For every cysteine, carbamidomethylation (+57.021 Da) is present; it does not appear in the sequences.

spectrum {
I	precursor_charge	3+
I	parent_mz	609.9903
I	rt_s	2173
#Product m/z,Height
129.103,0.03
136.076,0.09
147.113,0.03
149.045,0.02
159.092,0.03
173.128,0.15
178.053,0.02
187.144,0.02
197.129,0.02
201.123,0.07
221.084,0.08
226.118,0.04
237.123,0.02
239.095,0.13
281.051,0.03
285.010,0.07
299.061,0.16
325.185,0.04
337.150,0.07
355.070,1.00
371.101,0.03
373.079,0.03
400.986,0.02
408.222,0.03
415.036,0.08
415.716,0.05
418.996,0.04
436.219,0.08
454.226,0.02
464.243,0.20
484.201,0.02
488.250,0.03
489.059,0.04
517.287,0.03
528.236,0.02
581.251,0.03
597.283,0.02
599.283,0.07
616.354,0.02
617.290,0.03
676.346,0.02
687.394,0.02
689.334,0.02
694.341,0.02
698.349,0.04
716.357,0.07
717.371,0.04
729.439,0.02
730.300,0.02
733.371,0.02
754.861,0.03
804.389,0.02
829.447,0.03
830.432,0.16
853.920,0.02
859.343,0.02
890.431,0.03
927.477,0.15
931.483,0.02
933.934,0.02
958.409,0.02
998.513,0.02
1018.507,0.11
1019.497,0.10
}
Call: no confident match
Precursor neutral mass: 1826.949 Da

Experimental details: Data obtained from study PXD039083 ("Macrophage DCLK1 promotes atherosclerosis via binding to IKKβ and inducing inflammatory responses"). The sample was obtained from Homo sapiens. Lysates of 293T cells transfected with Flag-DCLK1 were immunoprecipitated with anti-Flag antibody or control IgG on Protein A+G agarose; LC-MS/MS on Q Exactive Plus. The sample: strain: HEK293T; material: cell lysate immunoprecipitate; genotype: Flag-DCLK1 overexpression; extract: co-immunoprecipitation. For digestion, trypsin was used. Instrument = Q Exactive Plus; fragmentation = HCD.